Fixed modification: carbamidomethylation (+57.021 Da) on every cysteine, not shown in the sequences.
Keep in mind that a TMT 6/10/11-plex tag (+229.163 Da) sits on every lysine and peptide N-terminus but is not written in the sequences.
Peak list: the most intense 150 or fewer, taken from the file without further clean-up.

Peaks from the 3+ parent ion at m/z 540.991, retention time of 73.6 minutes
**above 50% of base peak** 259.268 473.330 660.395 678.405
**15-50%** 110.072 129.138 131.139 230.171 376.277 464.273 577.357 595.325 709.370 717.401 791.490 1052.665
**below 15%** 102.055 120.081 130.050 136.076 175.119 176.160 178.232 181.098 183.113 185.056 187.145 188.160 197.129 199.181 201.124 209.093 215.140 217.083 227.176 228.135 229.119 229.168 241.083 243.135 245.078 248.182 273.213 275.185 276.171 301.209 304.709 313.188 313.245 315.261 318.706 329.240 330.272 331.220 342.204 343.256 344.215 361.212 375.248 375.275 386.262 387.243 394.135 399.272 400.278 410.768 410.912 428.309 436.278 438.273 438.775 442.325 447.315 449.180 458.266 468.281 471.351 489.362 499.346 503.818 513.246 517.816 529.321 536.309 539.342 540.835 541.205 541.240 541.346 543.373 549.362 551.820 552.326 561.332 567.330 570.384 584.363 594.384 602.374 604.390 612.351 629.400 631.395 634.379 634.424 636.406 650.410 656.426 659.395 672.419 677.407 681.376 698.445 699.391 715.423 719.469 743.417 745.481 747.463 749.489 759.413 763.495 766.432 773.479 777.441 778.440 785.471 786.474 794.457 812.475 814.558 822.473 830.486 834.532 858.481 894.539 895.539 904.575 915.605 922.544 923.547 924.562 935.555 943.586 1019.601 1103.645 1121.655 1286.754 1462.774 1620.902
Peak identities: y(1) +K = 376.277; y(2) +P = 473.330; y(3) +E = 602.374; y(4) +D = 717.401; y(5) +L = 830.486; b(1) +A = 301.209; b(2) +Y = 464.273; b(3) +I = 577.357; b(4) +T = 678.405; b(5) +L = 791.490; b(6) +L = 904.575; b(7) +D = 1019.601; y(3)-H2O = 584.363; y(4)-H2O = 699.391; y(5)-H2O = 812.475; b(4)-H2O = 660.395; b(5)-H2O = 773.479; a(1) = 273.213; a(2) = 436.278; a(3) = 549.362; a(4) = 650.410; a(5) = 763.495; internal IT-CO = 187.145; internal IT-H2O = 197.129; internal LL-CO = 199.181; internal LD-CO = 201.124; internal IT = 215.140; internal DE-CO = 217.083; internal LL = 227.176; internal LD = 229.119; internal DE = 245.078; internal LLD = 342.204; immonium E = 102.055; immonium Y = 136.076; tag ion = 230.171; tag reporter = 129.138; tag reporter = 131.139
Candidate sequences:
* AYITLLDEPK	firm
Modified residues: only the fixed ones
Chemical formula: C70[13C]8H127N13[15N]2O21
Monoisotopic mass: 1619.9540 Da
Backbone bonds with an ion: 9 of 9
Protein match: Tryptophan--tRNA ligase (trpS, P21656)
Species: Bacillus subtilis
Measured neutral mass: 1619.951 Da
Order not fixed by the main ion series: none

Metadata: Species of origin: Bacillus subtilis PY79. Digestion protease: trypsin. Instrument for these spectra: Orbitrap Fusion.